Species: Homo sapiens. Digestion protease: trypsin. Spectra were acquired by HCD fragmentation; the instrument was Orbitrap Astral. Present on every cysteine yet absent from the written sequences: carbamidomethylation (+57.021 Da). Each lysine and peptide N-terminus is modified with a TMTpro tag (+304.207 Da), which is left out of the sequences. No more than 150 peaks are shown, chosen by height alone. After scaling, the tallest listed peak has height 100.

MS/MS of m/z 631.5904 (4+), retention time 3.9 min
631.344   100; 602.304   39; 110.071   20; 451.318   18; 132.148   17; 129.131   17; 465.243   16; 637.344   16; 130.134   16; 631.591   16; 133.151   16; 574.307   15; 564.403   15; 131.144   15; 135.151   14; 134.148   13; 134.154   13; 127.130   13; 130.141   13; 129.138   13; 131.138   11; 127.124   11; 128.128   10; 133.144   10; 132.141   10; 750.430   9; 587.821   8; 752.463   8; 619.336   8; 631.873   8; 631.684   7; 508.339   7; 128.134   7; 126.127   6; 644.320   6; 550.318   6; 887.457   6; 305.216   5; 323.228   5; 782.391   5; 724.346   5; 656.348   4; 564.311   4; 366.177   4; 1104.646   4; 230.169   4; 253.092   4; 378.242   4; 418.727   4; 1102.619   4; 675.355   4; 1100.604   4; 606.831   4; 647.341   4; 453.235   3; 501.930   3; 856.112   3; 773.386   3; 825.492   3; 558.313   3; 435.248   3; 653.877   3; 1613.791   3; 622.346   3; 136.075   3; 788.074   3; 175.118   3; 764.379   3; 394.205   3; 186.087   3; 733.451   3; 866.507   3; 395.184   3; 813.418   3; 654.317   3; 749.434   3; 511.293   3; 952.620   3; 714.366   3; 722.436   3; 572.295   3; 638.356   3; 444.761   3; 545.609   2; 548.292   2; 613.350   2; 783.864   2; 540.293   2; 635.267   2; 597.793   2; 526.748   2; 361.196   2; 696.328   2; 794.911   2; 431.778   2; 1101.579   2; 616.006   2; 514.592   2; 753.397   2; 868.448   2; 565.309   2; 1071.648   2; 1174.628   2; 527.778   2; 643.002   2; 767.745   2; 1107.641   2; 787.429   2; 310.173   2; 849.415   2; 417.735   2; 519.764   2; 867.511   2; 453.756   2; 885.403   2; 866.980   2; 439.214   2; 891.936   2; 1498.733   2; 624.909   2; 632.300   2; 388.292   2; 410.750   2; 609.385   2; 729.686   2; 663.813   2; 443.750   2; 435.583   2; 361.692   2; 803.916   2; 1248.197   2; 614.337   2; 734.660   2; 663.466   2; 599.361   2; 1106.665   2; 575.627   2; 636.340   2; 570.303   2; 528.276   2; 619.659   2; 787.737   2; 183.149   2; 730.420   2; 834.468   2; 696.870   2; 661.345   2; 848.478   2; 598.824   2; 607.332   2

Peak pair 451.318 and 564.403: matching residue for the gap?
Observed 113.085, residue mass 113.084, matched to leucine or isoleucine (L/I).

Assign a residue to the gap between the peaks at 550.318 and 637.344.
Here the gap is 87.026, a match for serine (S) with its residue mass of 87.032.

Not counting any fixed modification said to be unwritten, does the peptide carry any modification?
No modifications to list.

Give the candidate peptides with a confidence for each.
- SGTSIPLHDHPGMHGMLK, very high

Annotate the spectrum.
110.071 is H immonium | 126.127 is reporter ion | 127.124 is reporter ion | 127.130 is reporter ion | 128.128 is reporter ion | 128.134 is reporter ion | 129.131 is reporter ion | 129.138 is reporter ion | 130.134 is reporter ion | 130.141 is reporter ion | 131.138 is reporter ion | 131.144 is reporter ion | 132.141 is reporter ion | 132.148 is reporter ion | 133.144 is reporter ion | 133.151 is reporter ion | 134.148 is reporter ion | 134.154 is reporter ion | 135.151 is reporter ion | 366.177 is internal-LHD | 451.318 is y(1) | 501.930 is b(12)(3+) | 545.609 is b(13)(3+) | 550.318 is b(3) | 564.403 is y(2) | 587.821 is y(8)(2+) | 606.831 is b(9)(2+) | 607.332 is b(9)(2+)+i | 619.336 is b(4)-18 | 631.591 is p(4+) | 637.344 is b(4) | 656.348 is y(9)(2+) | 675.355 is b(10)(2+) | 722.436 is a(5) | 750.430 is b(5) | 752.463 is y(4) | 773.386 is y(11)-18(2+) | 782.391 is y(11)(2+) | 887.457 is y(13)(2+) | 1174.628 is y(8)

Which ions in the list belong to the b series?
b3, b4, b5, b9, b10, b12 and b13.

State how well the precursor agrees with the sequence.
Error -2.3 ppm vs. calculated m/z 631.5919.

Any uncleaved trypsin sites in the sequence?
Zero missed sites.

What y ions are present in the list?
y1, y2, y4, y8, y9, y11 and y13.